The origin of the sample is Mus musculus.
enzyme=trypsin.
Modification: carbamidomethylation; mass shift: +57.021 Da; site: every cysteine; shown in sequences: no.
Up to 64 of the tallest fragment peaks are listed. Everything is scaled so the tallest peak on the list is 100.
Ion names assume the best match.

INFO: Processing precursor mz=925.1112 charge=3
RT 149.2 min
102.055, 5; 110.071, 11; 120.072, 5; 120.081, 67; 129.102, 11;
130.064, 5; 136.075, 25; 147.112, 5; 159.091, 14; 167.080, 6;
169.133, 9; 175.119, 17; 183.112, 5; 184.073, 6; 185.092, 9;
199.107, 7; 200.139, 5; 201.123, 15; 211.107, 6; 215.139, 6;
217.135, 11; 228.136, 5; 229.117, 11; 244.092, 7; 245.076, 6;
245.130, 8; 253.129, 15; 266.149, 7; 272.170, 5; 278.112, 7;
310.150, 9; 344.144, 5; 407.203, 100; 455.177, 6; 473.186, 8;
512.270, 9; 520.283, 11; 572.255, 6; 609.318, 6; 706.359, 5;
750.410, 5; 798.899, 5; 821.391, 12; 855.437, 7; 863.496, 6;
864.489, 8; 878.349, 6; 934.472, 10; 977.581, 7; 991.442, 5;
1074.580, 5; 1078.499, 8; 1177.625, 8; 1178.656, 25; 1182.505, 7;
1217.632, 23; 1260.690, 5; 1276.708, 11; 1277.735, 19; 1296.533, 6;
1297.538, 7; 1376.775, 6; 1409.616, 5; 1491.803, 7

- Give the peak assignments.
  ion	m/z
immonium E	102.055
immonium H	110.071
immonium F	120.081
immonium Y	136.075
immonium W	159.091
SP-H2O internal	167.080
SP internal	185.092
NI-CO internal	200.139
LD-CO internal	201.123
a(2)	217.135
NI internal	228.136
LD internal	229.117
b(2)	245.130
y(2)	253.129
YN internal	278.112
y(3)	310.150
y(4)	407.203
PSVLD internal	512.270
y(5)	520.283
y(11) 2+	609.318
y(6)	706.359
y(7)	821.391
y(8)	934.472
b(10)	1182.505
y(11)	1217.632
b(11)	1296.533
b(11) iso1	1297.538
b(12)	1409.616

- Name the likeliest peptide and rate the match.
  IMSSPWGEMYNIFPSVLDWIPGPH [confident]